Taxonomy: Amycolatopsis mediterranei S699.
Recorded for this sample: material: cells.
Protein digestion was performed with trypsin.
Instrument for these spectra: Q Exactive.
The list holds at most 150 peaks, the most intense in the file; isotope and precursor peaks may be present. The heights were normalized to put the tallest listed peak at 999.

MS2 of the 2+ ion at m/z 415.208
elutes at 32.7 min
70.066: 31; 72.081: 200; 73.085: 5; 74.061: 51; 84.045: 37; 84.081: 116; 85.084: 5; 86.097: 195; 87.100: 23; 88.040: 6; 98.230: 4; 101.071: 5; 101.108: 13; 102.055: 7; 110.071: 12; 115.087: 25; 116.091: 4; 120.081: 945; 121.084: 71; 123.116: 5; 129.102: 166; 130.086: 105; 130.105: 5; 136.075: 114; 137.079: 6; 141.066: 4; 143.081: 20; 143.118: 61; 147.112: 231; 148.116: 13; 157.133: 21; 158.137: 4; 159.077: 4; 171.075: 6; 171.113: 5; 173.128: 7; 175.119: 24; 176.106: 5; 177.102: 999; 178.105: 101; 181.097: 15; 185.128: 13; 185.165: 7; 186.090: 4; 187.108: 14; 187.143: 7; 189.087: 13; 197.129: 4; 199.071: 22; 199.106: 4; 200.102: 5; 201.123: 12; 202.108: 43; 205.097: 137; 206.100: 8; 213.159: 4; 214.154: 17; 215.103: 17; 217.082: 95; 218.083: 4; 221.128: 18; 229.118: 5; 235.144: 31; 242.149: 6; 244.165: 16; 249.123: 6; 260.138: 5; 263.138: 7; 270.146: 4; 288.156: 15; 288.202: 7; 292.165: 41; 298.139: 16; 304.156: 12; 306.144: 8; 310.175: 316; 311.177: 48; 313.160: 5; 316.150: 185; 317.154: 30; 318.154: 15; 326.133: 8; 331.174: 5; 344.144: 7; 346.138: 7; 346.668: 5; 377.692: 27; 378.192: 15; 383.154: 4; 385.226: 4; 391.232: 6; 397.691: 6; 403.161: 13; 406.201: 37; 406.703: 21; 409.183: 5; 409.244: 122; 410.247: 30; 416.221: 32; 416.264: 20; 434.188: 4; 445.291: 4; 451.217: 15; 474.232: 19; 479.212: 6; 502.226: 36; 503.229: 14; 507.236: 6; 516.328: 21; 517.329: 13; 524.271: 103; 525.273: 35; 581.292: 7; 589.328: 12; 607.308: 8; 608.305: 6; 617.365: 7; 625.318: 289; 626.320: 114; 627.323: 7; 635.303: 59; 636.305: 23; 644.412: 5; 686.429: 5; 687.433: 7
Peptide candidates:
1. GFTDVYK | 99%
Modified residues: none
Chemical formula: C39H56N8O12
Intensity explained: 83%
Source protein: Glycine/betaine ABC transporter periplasmic protein (RAM_02250, A0A9R0NQU1)
Species: Amycolatopsis mediterranei
Fragment ions:
72.081,imm. V
73.085,imm. V iso1
74.061,imm. T
84.081,imm. K-NH3
85.084,imm. K-NH3 iso1
88.040,imm. D
101.108,imm. K
120.081,imm. F
121.084,imm. F iso1
129.102,y1-H2O
130.086,y1-NH3
130.105,y1-H2O iso1
136.075,imm. Y
137.079,imm. Y iso1
147.112,y1
148.116,y1 iso1
177.102,a2
178.105,a2 iso1
187.108,internal DV-CO
189.087,internal TD-CO
199.071,internal TD-H2O
205.097,b2
206.100,b2 iso1
215.103,internal DV
217.082,internal TD
218.083,internal TD iso1
221.128,internal FT-CO
235.144,internal VY-CO
249.123,internal FT
263.138,internal VY
292.165,y2-H2O
298.139,internal TDV-H2O
304.156,y5-H2O++
306.144,b3
310.175,y2
311.177,y2 iso1
313.160,y5++
316.150,internal TDV
317.154,internal TDV iso1
318.154,internal TDV iso2
377.692,y6-H2O++
378.192,y6-H2O++ iso1
391.232,y3-H2O
403.161,b4-H2O
406.201,p-H2O++
406.703,p-H2O++ iso1
409.244,y3
410.247,y3 iso1
479.212,internal TDVY
502.226,b5-H2O
503.229,b5-H2O iso1
524.271,y4
525.273,y4 iso1
607.308,y5-H2O
625.318,y5
626.320,y5 iso1
627.323,y5 iso2